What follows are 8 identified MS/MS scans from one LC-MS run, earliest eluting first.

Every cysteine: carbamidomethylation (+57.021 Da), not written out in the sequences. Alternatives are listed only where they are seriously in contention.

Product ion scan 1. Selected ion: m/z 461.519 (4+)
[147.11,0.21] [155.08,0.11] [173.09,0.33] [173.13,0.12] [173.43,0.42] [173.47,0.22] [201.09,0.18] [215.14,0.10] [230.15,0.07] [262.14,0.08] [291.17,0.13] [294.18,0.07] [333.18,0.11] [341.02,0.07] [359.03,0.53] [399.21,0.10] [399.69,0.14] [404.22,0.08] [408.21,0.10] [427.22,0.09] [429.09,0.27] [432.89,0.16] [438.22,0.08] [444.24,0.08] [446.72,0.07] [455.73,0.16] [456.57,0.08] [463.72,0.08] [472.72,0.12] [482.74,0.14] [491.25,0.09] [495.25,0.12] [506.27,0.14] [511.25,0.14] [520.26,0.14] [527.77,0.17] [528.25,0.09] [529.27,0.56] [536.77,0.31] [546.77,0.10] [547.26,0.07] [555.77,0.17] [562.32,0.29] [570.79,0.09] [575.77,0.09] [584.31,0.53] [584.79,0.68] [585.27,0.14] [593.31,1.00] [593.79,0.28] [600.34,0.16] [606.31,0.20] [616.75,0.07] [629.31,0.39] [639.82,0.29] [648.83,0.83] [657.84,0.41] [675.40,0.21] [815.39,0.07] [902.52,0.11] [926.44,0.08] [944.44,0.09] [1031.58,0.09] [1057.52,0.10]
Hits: {"VSDKIGVIENLLTKADK": "90%"}
Chemical formula: C81H143N21O27 | Explained intensity: 11% | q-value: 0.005 | Organism: Fusobacterium nucleatum
Fragment assignments:
- y5+, 562.32
- y1+, 147.11
- y6+, 675.40
- b6+, 600.34
- y3+, 333.18
- y8+, 902.52
- y9+, 1031.58
- y2+, 262.14
- y4-NH3+, 444.24

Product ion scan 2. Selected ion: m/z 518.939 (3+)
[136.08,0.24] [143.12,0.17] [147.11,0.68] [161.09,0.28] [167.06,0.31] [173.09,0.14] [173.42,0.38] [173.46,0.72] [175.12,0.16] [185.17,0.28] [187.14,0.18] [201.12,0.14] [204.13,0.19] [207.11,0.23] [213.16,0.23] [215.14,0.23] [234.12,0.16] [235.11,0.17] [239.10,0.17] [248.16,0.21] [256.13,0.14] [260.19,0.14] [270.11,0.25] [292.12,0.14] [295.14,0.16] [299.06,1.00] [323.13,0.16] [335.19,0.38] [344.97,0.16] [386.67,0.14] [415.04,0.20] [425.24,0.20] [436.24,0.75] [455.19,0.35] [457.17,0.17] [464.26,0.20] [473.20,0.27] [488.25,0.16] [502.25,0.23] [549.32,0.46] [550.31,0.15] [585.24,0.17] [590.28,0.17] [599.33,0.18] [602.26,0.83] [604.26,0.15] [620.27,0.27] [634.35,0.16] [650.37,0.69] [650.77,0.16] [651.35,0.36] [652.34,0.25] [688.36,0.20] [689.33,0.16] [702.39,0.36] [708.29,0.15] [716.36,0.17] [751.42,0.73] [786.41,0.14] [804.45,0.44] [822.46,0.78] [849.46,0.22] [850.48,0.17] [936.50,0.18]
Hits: {"EGTANFLATTLTSTK": "99%"}
Chemical formula: C67H111N17O25 | Explained intensity: 40% | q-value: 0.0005 | Organism: Fusobacterium nucleatum
Fragment assignments:
- b6-H2O+, 602.26
- y8+, 822.46
- y4+, 436.24
- y7+, 751.42
- y6+, 650.37
- y1+, 147.11
- y5+, 549.32
- y8-H2O+, 804.45
- y3+, 335.19
- b5-H2O+, 455.19
- b5+, 473.20
- b6+, 620.27
- b3-H2O+, 270.11
- y2+, 248.16
- y12++, 634.35

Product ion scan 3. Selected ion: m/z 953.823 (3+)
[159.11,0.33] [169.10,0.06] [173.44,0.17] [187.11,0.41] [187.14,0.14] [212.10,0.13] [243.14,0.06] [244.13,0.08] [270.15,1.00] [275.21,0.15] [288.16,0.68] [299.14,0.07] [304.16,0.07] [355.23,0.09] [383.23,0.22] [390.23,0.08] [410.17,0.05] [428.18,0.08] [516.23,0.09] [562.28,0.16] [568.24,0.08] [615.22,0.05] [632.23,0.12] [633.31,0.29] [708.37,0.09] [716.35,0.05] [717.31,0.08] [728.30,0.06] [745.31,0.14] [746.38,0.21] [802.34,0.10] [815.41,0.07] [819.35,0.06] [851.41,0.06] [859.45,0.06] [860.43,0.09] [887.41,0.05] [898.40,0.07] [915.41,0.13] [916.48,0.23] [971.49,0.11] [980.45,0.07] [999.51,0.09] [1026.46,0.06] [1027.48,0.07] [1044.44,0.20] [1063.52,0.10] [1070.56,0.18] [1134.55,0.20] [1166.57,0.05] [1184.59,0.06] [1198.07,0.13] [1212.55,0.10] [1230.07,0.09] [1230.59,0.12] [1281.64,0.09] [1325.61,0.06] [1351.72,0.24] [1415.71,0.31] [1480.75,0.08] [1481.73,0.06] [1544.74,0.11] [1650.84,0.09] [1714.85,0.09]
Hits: {"SVTIPNSEGM(+15.99)IGIEPAIAM(+15.99)GLIAGDDKK": "90%"}
Chemical formula: C122H207N31O43S2 | Explained intensity: 44% | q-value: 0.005
Fragment assignments:
- b3-H2O+, 270.15
- b3+, 288.16
- b2+, 187.11
- a2+, 159.11
- y6+, 633.31
- b4-H2O+, 383.23
- y5+, 562.28
- y2+, 275.21
- int(PNSEGM(+15.99)), 632.23
- y14++, 708.37
- int(GLIA), 355.23
- int(PNSE), 428.18
- y3+, 390.23
- y4-H2O++, 244.13
- int(PNS), 299.14
- b2-H2O+, 169.10

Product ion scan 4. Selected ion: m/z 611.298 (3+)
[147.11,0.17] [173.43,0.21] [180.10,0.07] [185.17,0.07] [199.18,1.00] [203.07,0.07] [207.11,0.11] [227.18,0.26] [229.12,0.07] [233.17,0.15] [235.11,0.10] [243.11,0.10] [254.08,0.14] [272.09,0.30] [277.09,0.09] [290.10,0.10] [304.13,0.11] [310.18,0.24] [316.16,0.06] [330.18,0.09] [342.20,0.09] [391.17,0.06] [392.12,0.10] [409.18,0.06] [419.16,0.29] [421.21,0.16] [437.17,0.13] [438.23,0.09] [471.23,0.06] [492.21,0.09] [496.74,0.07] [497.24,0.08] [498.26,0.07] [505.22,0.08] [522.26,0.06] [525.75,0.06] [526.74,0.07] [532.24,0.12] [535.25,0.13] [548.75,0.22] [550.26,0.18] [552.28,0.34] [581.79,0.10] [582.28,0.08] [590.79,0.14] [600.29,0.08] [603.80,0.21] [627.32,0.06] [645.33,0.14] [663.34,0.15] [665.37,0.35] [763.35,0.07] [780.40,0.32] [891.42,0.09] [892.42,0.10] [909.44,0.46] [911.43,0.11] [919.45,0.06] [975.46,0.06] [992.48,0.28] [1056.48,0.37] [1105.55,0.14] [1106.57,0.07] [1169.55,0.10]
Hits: {"LIDSSFIM(+15.99)EDLNQYK": "99%"}
Chemical formula: C81H126N18O28S | Explained intensity: 60% | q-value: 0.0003 | Organism: Fusobacterium nucleatum
Fragment assignments:
- a2+, 199.18
- y7+, 909.44
- y8+, 1056.48
- y5+, 665.37
- y4+, 552.28
- y6+, 780.40
- int(DSS-H2O), 272.09
- b2+, 227.18
- y2+, 310.18
- y1+, 147.11
- y3-NH3+, 421.21
- b6+, 663.34
- y9-CH4SO+, 1105.55
- b6-H2O+, 645.33
- y4-NH3+, 535.25
- int(DSSF), 437.17
- int(SF-CO), 207.11
- y7-NH3+, 892.42
- y9+, 1169.55
- int(SF), 235.11
- int(NQ), 243.11
- int(DSS), 290.10
- b3+, 342.20
- y7-H2O+, 891.42
- int(M(+15.99)E), 277.09
- y3+, 438.23
- b5-H2O+, 498.26
- int(ID), 229.12
- int(DS), 203.07

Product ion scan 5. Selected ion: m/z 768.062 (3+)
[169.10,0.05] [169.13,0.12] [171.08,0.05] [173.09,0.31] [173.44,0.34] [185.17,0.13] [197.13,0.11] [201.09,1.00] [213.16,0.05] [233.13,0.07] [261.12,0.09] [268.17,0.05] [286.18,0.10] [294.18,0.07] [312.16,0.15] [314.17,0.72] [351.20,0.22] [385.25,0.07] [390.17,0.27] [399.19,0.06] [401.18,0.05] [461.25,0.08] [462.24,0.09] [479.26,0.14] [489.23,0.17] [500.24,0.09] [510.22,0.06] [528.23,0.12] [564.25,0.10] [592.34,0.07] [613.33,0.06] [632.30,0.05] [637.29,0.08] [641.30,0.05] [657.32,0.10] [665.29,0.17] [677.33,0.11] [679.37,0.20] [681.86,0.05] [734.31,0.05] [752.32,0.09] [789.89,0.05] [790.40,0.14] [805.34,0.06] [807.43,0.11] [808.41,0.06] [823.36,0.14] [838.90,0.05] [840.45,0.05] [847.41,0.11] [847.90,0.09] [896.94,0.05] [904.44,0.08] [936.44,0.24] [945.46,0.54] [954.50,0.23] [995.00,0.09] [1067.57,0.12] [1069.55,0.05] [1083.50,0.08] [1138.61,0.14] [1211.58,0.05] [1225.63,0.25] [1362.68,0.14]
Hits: {"AEIVPVDSEHSALFQSLQGFK": "99%"}
Chemical formula: C104H160N26O33 | Explained intensity: 64% | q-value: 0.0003 | Organism: Fusobacterium nucleatum
Fragment assignments:
- b2+, 201.09
- b3+, 314.17
- y17++, 945.46
- a2+, 173.09
- y11+, 1225.63
- y8+, 954.50
- y3+, 351.20
- y6+, 679.37
- int(PVDSEH), 665.29
- int(PVD), 312.16
- y7-NH3+, 790.40
- y10+, 1138.61
- y4+, 479.26
- int(IV-CO), 185.17
- int(VP-CO), 169.13
- y9+, 1067.57
- y7+, 807.43
- y15++, 847.41
- int(VP), 197.13
- a3+, 286.18
- y18++, 995.00
- y4-NH3+, 462.24
- y4-H2O+, 461.25
- y5+, 592.34
- y2+, 294.18
- y11++, 613.33
- y16++, 896.94
- y12++, 681.86
- int(IV), 213.16
- y15-NH3++, 838.90
- y14++, 789.89

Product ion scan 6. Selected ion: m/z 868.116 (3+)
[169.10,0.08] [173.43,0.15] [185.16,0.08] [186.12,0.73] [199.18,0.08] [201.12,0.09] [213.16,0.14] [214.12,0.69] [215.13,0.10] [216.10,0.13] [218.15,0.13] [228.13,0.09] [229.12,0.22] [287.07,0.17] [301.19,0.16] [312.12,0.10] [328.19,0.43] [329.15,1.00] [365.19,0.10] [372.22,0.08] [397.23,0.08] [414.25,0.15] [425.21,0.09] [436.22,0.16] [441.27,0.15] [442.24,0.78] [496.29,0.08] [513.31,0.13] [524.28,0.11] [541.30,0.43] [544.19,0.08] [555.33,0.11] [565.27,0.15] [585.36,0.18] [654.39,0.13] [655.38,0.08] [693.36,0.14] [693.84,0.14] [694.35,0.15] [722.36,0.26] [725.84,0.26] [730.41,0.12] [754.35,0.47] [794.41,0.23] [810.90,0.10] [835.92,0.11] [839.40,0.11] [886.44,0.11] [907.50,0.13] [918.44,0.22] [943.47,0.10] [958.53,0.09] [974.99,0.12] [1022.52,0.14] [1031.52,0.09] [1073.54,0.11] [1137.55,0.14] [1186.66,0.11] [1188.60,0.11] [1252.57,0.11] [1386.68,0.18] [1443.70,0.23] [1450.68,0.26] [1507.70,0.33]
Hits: {"NVDLVILTGGLGPTDDDITKEAM(+15.99)AK": "99%"}
Chemical formula: C111H188N28O41S | Explained intensity: 83% | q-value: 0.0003 | Organism: Fusobacterium nucleatum
Fragment assignments:
- b3+, 329.15
- b4+, 442.24
- a2+, 186.12
- b2+, 214.12
- y14++, 754.35
- int(VDL), 328.19
- b5+, 541.30
- y14+, 1507.70
- y13++, 725.84
- y14-CH4SO++, 722.36
- y13+, 1450.68
- y14-CH4SO+, 1443.70
- y7+, 794.41
- y18++, 918.44
- int(DL), 229.12
- y13-CH4SO+, 1386.68
- y3-CH4SO+, 301.19
- y4+, 436.22
- int(DLVI), 441.27
- y5+, 565.27
- y9+, 1022.52
- y10+, 1137.55
- y6+, 693.36
- y13-CH4SO++, 693.84
- int(LV), 213.16
- int(TGG), 216.10
- y8+, 907.50
- a5+, 513.31
- y2+, 218.15
- b6+, 654.39
- y19++, 974.99
- y7-CH4SO+, 730.41
- b5-NH3+, 524.28
- y16++, 839.40
- y11+, 1252.57
- y3+, 365.19
- y15++, 810.90
- b3-NH3+, 312.12
- y9-CH4SO+, 958.53
- y2-NH3+, 201.12
- y20++, 1031.52
- int(GGL), 228.13
- b4-NH3+, 425.21
- int(LV-CO), 185.16
- y4-CH4SO+, 372.22
- int(PTDDD), 544.19

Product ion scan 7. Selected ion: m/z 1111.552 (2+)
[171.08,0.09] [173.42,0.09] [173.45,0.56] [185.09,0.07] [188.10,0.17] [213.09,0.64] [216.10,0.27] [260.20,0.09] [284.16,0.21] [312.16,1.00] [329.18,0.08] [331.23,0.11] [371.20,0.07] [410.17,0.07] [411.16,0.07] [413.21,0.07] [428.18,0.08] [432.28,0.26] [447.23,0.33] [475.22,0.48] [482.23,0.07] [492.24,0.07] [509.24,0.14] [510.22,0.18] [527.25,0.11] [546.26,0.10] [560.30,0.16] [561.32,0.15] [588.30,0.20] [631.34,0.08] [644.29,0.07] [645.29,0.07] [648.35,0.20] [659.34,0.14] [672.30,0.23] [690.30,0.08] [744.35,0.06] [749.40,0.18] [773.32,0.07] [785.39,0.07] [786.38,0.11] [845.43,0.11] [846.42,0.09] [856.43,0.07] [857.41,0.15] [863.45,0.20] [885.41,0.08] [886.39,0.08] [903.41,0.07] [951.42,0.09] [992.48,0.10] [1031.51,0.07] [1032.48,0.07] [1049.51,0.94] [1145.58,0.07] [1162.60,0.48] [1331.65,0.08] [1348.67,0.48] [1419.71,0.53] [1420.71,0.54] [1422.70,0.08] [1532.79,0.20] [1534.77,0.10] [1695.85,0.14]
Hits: {"NTPDVYIAWLGENTSETALK": "99%"}
Chemical formula: C99H152N24O34 | Explained intensity: 78% | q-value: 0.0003 | Organism: Fusobacterium nucleatum
Fragment assignments:
- int(PDV), 312.16
- y10+, 1049.51
- int(PD), 213.09
- y13+ iso1, 1420.71
- y13+, 1419.71
- int(PDVY), 475.22
- y12+, 1348.67
- y11+, 1162.60
- b2+, 216.10
- y4+, 432.28
- b6-H2O+, 672.30
- y6+, 648.35
- int(PDVYI), 588.30
- y14+, 1532.79
- y8+, 863.45
- b5-NH3+, 510.22
- y7+, 749.40
- a2+, 188.10
- y5+, 561.32
- b8-NH3+, 857.41
- b5-H2O+, 509.24
- int(PDVYIA), 659.34
- y15+, 1695.85
- b7-NH3+, 786.38
- y8-H2O+, 845.43
- y3+, 331.23
- b5+, 527.25
- y9+, 992.48
- y8-NH3+, 846.42
- y2+, 260.20
- b4+, 428.18
- y12-NH3+, 1331.65
- b6+, 690.30
- y6-NH3+, 631.34
- y11-NH3+, 1145.58
- y10-NH3+, 1032.48
- y10-H2O+, 1031.51
- b8-H2O+, 856.43
- b4-NH3+, 411.16
- b7-H2O+, 785.39
- int(PD-CO), 185.09
- b4-H2O+, 410.17

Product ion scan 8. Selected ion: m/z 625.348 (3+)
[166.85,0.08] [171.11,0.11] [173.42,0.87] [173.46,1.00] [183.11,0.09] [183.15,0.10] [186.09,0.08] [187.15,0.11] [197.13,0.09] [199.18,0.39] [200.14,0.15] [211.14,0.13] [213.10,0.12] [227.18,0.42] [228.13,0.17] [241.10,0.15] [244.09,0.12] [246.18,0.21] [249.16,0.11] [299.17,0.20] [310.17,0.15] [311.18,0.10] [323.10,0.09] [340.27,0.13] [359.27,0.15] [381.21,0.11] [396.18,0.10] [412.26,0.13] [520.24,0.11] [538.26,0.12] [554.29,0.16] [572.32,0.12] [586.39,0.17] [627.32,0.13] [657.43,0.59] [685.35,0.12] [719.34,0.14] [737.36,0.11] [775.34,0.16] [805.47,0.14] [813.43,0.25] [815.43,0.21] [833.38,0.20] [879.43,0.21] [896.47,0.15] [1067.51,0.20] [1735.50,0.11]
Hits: {"ILIYNEDENLANILVK": "90%"}
Chemical formula: C85H140N20O27 | Explained intensity: 28% | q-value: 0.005 | Organism: Fusobacterium nucleatum
Fragment assignments:
- y6+, 657.43
- b2+, 227.18
- a2+, 199.18
- y14-H2O++, 815.43
- y2+, 246.18
- int(NLA), 299.17
- y5+, 586.39
- y3+, 359.27
- b3+, 340.27
- int(IYNE), 520.24

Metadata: The sample was sourced from Fusobacterium nucleatum subsp. nucleatum ATCC 23726. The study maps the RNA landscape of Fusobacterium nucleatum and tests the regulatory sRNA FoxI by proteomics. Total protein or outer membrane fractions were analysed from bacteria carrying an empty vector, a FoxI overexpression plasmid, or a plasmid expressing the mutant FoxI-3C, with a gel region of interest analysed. Recorded for this sample: strain: ATCC 23726. The peptides come from proteins digested with trypsin. Instrument = Orbitrap Fusion; fragmentation = HCD.